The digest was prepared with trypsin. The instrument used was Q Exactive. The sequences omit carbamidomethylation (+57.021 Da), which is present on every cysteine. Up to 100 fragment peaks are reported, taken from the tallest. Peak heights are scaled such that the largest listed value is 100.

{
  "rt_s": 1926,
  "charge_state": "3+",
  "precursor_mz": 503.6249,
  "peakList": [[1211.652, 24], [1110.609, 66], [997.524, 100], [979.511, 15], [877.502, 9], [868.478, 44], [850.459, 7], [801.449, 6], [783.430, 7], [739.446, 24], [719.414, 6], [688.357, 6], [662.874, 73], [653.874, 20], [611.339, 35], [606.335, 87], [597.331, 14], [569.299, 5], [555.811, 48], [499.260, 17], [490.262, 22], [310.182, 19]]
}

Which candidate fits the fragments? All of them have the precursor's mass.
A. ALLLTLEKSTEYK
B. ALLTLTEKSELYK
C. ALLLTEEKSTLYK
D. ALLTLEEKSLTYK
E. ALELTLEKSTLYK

Answer: D
Number of matched b and y ions: 7 for A, 9 for B, 10 for C, 12 for D and 6 for E.

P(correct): 0.99
Ion assignments: 997.524 = y8 | 606.335 = y10^2+ | 662.874 = y11^2+ | 1110.609 = y9 | 555.811 = y9^2+ | 868.478 = y7 | 611.339 = y5 | 739.446 = y6 | 1211.652 = y10 | 490.262 = y8-18^2+ | 653.874 = y11-18^2+ | 310.182 = y2 | 499.260 = y8^2+ | 979.511 = y8-18 | 597.331 = y10-18^2+ | 850.459 = y7-18 | 719.414 = y12^2+